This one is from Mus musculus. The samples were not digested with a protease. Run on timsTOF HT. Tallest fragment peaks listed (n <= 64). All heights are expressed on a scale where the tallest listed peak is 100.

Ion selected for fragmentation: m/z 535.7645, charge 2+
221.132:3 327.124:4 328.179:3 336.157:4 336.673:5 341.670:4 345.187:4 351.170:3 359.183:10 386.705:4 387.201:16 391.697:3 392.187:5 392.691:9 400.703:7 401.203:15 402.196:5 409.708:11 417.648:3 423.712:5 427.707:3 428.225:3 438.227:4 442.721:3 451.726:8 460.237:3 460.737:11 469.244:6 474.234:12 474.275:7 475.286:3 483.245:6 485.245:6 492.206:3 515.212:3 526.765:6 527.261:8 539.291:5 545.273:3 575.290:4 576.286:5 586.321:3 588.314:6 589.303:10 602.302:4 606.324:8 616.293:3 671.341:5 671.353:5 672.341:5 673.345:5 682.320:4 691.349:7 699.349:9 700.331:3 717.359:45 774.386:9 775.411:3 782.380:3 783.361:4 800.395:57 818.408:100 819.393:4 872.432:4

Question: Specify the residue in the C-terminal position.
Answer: S, that is, serine.

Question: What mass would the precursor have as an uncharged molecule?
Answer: 1069.514 Da, i.e. (m/z − 1.00728) × 2.

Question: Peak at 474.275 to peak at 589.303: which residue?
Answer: They sit 115.028 apart, and that matches aspartate (D) (residue mass 115.027).

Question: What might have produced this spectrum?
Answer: TPKFDQTFS
Probability correct: 0.99

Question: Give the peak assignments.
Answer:
872.432: y7
485.245: y8²⁺
474.275: b4
589.303: b5
717.359: b6
359.183: b6²⁺
818.408: b7
409.708: b7²⁺
483.245: b8²⁺
336.157: y3-H2O
427.707: y7-H2O²⁺
699.349: b6-H2O
700.331: b6-NH3
800.395: b7-H2O
400.703: b7-H2O²⁺
401.203: b7-NH3²⁺
474.234: b8-H2O²⁺
526.765: p-H2O²⁺
527.261: p-NH3²⁺

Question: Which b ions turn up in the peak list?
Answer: b4, b5, b6, b7 and b8.

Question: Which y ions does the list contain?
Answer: y7 and y8.

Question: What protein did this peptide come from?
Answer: Procathepsin L (Ctsl, P06797), residues 18 to 26.